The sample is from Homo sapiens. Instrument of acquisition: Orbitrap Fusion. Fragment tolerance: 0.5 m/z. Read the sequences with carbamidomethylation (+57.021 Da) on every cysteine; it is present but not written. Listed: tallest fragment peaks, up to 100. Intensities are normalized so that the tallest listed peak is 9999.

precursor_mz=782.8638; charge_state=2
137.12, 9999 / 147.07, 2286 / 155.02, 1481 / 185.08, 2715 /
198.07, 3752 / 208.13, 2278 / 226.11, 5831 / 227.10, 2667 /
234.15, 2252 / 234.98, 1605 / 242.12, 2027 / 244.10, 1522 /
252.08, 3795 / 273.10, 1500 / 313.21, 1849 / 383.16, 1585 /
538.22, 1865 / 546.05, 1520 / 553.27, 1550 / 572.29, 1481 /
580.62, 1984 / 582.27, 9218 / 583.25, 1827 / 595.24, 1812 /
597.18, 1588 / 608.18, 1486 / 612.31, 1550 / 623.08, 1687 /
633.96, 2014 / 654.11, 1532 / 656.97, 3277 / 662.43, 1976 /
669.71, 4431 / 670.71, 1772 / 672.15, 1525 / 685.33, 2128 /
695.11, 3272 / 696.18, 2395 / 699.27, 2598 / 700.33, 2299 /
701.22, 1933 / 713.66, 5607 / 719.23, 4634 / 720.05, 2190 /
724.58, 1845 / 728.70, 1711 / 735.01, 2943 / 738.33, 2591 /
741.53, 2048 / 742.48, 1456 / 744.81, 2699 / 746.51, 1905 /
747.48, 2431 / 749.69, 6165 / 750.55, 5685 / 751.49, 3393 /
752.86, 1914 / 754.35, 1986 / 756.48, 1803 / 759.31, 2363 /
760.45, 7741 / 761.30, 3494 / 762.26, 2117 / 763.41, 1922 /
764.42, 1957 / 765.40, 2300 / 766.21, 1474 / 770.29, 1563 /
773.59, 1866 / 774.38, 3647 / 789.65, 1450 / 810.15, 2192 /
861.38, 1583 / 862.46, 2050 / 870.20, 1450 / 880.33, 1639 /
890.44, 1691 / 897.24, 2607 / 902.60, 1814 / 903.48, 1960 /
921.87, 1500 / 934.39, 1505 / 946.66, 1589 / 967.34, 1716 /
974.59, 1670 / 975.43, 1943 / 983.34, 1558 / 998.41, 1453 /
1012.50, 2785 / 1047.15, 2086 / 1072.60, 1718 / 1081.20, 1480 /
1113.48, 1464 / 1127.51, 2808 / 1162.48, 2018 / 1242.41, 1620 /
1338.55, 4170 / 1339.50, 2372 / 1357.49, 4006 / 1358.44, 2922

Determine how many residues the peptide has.
14 residues.

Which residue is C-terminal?
Arginine, symbol R.

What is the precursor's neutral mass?
Neutral mass: 1563.713 Da; formula: (m/z − 1.00728) × 2.

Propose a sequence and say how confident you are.
AK(+8)DDDDSDIPTAQR(+10) [99%]

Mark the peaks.
m/z 185.08: y1
m/z 313.21: y2
m/z 582.27: y5
m/z 1012.50: y9
m/z 1127.51: y10
m/z 1242.41: y11
m/z 1357.49: y12
m/z 747.48: y13++
m/z 208.13: b2
m/z 553.27: b5
m/z 870.20: b8
m/z 983.34: b9
m/z 583.25: y5 iso1
m/z 1358.44: y12 iso1